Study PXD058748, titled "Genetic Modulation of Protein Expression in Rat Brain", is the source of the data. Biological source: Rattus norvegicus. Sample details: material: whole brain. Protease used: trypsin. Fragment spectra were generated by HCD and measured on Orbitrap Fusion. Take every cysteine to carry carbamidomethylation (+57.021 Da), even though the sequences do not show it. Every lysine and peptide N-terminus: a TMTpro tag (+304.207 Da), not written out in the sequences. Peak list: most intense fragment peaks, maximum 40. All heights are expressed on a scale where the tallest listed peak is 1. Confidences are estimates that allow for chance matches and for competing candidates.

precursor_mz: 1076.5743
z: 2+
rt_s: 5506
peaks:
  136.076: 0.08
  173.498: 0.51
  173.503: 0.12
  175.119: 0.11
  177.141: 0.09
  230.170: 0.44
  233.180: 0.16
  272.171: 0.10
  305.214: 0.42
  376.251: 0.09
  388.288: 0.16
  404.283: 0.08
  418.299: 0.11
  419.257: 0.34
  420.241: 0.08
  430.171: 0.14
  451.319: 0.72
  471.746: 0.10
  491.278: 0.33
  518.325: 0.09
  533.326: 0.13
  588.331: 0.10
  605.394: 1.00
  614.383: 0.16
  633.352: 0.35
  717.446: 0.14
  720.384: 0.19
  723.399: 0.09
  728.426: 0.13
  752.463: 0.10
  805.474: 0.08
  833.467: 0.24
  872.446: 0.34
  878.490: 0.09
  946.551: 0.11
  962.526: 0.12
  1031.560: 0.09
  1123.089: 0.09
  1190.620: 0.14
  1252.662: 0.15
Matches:
- NVDSILEDYANYK | very high
Calculated mass: 2151.1345 Da
Mass error: -0.2 ppm
Explained intensity: 39%
Cleavages seen: 10 of 12
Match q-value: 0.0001
Neutral mass: 2151.134 Da
Fragment matches:
136.076: immonium Y
305.214: tag ion
419.257: b_1
451.319: y_1
518.325: b_2
614.383: y_2
633.352: b_3
720.384: b_4
728.426: y_3
805.474: a_5
833.467: b_5
946.551: b_6
962.526: y_5
1190.620: b_8